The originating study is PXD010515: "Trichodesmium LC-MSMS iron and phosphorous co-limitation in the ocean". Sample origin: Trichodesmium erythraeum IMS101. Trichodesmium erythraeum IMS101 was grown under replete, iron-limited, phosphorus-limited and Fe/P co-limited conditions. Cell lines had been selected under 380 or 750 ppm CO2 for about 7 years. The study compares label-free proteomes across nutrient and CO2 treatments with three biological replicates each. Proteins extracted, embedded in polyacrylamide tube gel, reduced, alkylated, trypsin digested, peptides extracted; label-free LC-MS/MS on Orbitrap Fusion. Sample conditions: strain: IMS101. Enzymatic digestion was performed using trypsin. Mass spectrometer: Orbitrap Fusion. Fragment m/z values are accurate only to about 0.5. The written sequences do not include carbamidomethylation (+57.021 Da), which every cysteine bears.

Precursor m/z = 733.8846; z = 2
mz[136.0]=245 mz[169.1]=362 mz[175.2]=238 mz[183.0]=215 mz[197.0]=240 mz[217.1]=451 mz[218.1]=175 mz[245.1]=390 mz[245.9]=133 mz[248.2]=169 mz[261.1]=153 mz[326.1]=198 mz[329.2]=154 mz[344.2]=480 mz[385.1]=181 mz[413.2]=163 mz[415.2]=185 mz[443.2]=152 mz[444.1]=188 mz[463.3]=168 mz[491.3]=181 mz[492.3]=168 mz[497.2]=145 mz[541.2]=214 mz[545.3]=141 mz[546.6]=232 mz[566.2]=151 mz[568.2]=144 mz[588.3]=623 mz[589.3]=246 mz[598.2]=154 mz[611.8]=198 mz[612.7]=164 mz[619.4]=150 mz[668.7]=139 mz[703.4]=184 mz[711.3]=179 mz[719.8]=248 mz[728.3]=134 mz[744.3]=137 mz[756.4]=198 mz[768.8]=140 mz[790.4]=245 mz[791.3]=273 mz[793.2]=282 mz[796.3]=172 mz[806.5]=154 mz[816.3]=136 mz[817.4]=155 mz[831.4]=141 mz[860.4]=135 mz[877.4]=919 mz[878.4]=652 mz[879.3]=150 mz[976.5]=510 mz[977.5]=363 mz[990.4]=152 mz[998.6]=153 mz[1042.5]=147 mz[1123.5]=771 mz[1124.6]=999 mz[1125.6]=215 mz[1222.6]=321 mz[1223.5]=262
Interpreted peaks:
175.2	y1 +R
588.3	y6
703.4	y7 +D
790.4	y8 +S
877.4	y9 +S
976.5	y10 +V
1123.5	y11 +F
1222.6	y12 +V
611.8	y12++
245.1	b2 +FP
344.2	b3 +V
491.3	b4 +F
329.2	y3-H2O
860.4	y9-NH3
326.1	b3-H2O
217.1	a2
463.3	a4
589.3	y6 isotope
878.4	y9 isotope
977.5	y10 isotope
1223.5	y12 isotope
Peptide call: FPVFVSSDGALTAR
Est. probability: 0.99
Next best: none
Precursor error: -1.3 ppm
Explained intensity: 47%
Observed mass: 1465.755 Da
Order taken from the database: F1-P2, G9-A13